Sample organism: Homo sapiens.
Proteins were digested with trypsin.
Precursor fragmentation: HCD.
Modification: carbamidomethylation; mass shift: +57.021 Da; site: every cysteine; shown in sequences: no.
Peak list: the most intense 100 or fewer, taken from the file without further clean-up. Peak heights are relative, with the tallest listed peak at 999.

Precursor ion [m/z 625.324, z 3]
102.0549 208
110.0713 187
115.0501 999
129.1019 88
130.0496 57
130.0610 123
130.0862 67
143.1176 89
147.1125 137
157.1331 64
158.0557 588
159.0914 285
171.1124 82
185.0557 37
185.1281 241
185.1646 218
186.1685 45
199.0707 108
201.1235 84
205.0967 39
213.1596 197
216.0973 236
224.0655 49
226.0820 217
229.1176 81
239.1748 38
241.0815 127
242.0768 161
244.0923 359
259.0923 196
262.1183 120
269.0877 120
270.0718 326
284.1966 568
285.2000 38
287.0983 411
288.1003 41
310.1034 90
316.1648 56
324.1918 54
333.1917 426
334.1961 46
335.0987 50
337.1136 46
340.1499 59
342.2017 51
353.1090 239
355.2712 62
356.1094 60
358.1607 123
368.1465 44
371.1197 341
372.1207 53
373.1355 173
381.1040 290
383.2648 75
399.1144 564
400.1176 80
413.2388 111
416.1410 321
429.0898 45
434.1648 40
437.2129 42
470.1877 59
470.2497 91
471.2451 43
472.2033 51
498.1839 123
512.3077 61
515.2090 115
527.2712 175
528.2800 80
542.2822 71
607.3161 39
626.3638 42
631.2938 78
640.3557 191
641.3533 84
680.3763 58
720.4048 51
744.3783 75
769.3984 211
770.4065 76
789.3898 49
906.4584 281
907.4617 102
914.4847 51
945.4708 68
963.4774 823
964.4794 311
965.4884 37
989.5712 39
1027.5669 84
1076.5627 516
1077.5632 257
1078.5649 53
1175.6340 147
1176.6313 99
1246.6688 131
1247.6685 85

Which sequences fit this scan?
- (carb)-NEEVLAVLGHELGHWK: 99%

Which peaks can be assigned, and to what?
963.4774 y8
158.0557 b1
284.1966 VLA internal
399.1144 b3-NH3
1076.5627 y9
333.1917 y2
287.0983 b2
270.0718 b2-NH3
416.1410 b3
964.4794 y8 M+1
159.0914 immonium W
906.4584 y7
1077.5632 y9 M+1
185.1281 LA internal
185.1646 VL-CO internal
769.3984 y6
102.0549 immonium E
213.1596 VL internal
259.0923 EE internal
640.3557 y5
110.0713 immonium H
527.2712 y4
1175.6340 y10
147.1125 y1
1246.6688 y11
241.0815 EE-H2O internal
358.1607 EEV internal
130.0610 a1
498.1839 b4-NH3
269.0877 b2-H2O
515.2090 b4
413.2388 EVLA internal
907.4617 y7 M+1
1176.6313 y10 M+1
470.2497 y3
143.1176 AV-CO internal
129.1019 y1-H2O
1247.6685 y11 M+1
641.3533 y5 M+1
201.1235 EV-CO internal
171.1124 AV internal
229.1176 EV internal
400.1176 b3-NH3 M+1
770.4065 y6 M+1
383.2648 VLAV internal
945.4708 y8-H2O
130.0862 y1-NH3
157.1331 LA-CO internal
340.1499 EEV-H2O internal
680.3763 y12 2+
316.1648 y2-NH3
324.1918 EVL-H2O internal
1078.5649 y9 M+2
342.2017 EVL internal
334.1961 y2 M+1
186.1685 VL-CO internal M+1
471.2451 EEVL internal
437.2129 LGHE internal
288.1003 b2 M+1
285.2000 VLA internal M+1
965.4884 y8 M+2

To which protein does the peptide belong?
CAAX prenyl protease 1 homolog (ZMPSTE24, O75844), residues 326 to 341.